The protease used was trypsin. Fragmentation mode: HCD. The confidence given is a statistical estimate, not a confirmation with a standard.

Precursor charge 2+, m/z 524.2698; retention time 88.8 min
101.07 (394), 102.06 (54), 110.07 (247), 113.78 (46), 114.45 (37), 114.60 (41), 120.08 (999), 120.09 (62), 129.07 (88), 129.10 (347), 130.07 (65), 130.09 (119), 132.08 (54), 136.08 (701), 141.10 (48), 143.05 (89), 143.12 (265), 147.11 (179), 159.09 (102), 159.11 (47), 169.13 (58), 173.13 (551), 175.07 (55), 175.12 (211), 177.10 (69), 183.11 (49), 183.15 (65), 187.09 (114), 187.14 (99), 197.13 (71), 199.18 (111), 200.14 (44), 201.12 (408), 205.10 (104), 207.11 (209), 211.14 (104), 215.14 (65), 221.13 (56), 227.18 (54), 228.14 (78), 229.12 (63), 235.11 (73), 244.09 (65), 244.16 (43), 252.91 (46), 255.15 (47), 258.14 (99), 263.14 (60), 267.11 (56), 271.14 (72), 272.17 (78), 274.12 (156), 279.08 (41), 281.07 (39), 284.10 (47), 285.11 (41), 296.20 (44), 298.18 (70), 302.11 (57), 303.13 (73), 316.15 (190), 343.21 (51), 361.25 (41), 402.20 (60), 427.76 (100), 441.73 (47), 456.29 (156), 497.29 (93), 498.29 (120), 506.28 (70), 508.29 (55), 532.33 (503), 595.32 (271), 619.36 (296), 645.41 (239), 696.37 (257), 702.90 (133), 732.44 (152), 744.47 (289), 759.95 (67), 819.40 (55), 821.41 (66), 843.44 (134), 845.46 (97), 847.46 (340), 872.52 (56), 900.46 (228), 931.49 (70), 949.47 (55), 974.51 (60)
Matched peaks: immonium F (120.08) | y5 (595.32) | y6 (696.37) | y8 (900.46) | y1 (175.12) | y7 (843.44) | b2-H2O (187.09) | b2 (205.10) | a2 (177.10) | y4 (508.29) | y8-H2O++ (441.73)
Ranking:
#1 FGFTSSFVR 0.90
Chemical formula: C50H70N12O13
Monoisotopic mass: 1046.5185 Da
Intensity explained: 20%
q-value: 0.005
Neutral mass: 1046.525 Da
Cleavage: one end was not made by the enzyme
Order not shown by the fragments: S6-V8